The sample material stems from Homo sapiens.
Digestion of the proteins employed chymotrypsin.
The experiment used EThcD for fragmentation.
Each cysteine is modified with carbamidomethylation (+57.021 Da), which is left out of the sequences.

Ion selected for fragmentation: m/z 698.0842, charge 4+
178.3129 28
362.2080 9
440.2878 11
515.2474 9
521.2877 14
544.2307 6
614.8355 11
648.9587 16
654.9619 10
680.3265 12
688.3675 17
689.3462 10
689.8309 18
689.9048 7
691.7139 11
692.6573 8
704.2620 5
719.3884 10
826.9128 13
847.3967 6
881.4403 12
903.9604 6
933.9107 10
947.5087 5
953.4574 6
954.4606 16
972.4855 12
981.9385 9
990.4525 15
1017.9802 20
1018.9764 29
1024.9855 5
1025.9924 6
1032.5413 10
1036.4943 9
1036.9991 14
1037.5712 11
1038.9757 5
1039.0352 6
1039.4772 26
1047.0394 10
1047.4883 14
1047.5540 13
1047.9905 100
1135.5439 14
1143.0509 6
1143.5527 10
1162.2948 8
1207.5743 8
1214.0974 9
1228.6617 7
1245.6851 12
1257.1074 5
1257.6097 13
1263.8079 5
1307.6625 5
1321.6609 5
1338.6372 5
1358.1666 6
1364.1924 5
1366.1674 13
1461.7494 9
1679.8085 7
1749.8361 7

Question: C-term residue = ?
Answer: Phenylalanine, symbol F.

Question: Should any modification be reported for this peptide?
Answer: Yes, oxidation on M1.

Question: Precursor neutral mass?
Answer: It comes to 2788.308 Da, via (m/z − 1.00728) × 4.

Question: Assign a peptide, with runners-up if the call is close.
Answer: M[Oxidation]ISRTPEVTCVVVDVSHEDPEVQF (confident, 99%)

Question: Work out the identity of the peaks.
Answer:
mz,ion
521.2877,c4
544.2307,y9²⁺
719.3884,c6
881.4403,y23³⁺
903.9604,c16²⁺
947.5087,c8
972.4855,c17²⁺
1036.4943,z18²⁺
1036.9991,c18²⁺
1135.5439,z20²⁺
1143.0509,c20²⁺
1143.5527,y20²⁺
1207.5743,c21²⁺
1257.1074,c22²⁺
1257.6097,c22²⁺ iso1
1307.6625,c11
1321.6609,y23²⁺